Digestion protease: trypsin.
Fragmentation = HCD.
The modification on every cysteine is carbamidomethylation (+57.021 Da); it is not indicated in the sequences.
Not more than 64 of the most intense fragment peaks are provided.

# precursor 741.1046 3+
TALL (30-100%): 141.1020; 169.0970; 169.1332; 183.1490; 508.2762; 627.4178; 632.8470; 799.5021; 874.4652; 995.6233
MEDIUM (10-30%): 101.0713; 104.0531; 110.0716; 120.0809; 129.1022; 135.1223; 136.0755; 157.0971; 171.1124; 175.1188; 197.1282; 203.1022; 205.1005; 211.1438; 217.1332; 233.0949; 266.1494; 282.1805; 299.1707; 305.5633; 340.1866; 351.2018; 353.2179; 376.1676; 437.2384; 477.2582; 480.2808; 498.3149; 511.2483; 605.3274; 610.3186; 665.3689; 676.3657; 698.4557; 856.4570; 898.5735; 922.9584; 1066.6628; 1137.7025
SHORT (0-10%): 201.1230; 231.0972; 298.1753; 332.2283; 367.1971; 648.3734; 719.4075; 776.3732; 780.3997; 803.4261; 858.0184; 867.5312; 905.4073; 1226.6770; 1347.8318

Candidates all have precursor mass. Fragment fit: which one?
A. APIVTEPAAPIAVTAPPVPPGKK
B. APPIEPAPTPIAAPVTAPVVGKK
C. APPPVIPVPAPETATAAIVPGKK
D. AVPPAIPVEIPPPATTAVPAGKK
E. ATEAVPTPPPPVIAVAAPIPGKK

B; APPIEPAPTPIAAPVTAPVVGKK.

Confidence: 0.99
Annotated peaks: y1-H2O at 129.10; a2 at 141.10; int(VG) at 157.10; b2 at 169.10; int(PV-CO) at 169.13; int(PI-CO) at 183.15; int(PV) at 197.13; int(VT) at 201.12; int(PI) at 211.14; b3 at 266.15; int(PIA) at 282.18; int(PVT) at 298.18; y3 at 332.23; int(PIE) at 340.19; int(PIAA) at 353.22; int(PAPT) at 367.20; int(PPIE) at 437.24; a5 at 480.28; y10^2+ at 498.31; b5 at 508.28; b6 at 605.33; y6 at 627.42; a7 at 648.37; b7 at 676.37; y7 at 698.46; y8 at 799.50; b9-H2O at 856.46; b9 at 874.47; y9 at 898.57; y10 at 995.62; y11 at 1066.66; y12 at 1137.70; b13 at 1226.68; y14 at 1347.83